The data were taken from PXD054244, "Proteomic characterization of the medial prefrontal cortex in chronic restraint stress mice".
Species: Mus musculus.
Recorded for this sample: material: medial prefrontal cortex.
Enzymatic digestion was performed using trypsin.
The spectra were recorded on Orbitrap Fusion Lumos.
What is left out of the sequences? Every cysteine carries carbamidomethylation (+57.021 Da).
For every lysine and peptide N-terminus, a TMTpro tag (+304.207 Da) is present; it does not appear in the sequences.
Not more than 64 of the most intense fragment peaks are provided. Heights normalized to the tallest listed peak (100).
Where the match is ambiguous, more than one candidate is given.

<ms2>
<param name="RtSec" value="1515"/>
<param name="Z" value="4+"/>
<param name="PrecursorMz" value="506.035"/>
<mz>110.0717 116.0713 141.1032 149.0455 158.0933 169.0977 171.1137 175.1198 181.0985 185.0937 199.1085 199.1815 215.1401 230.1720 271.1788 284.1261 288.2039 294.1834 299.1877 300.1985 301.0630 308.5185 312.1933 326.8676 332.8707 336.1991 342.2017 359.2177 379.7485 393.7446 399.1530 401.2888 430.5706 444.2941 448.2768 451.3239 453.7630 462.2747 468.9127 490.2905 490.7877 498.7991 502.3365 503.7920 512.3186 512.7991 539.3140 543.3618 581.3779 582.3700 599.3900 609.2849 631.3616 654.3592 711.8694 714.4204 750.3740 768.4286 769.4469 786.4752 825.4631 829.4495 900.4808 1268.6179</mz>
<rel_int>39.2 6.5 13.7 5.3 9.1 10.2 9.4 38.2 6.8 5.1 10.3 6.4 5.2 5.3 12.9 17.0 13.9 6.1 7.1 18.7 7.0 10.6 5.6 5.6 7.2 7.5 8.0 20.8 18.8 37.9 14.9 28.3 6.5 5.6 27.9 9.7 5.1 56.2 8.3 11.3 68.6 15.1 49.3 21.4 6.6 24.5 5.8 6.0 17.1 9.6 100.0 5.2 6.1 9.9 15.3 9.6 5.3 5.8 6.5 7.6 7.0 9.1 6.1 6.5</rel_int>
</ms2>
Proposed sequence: RVPEHTPADDPTLLR (very strong)
Bonds covered: 11 of 14; Source protein: Translation initiation factor eIF2B subunit delta (Eif2b4, Q61749); Protein positions: 143-157; Observed mass: 2020.111 Da
Peak annotations: 599.3900 [y5] | 462.2747 [b5++] | 502.3365 [y4] | 110.0717 [imm H] | 175.1198 [y1] | 393.7446 [b4++] | 401.2888 [y3] | 512.7991 [b6++] | 503.7920 [b6-H2O++] | 300.1985 [y5++] | 581.3779 [y5-H2O] | 284.1261 [int(PAD)] | 711.8694 [b10++] | 399.1530 [int(PADD)] | 288.2039 [y2] | 141.1032 [int(PA-CO)] | 271.1788 [y2-NH3] | 308.5185 [b5+++] | 199.1085 [int(TP)] | 169.0977 [int(PA)] | 654.3592 [b9++] | 714.4204 [y6] | 171.1137 [int(TP-CO)] | 158.0933 [y1-NH3] | 829.4495 [y7] | 342.2017 [b6+++] | 786.4752 [b4] | 181.0985 [int(TP-H2O)] | 900.4808 [y8] | 294.1834 [int(PTL-H2O)] | 543.3618 [b2-NH3] | 312.1933 [int(PTL)] | 215.1401 [int(TL)] | 453.7630 [b5-NH3++]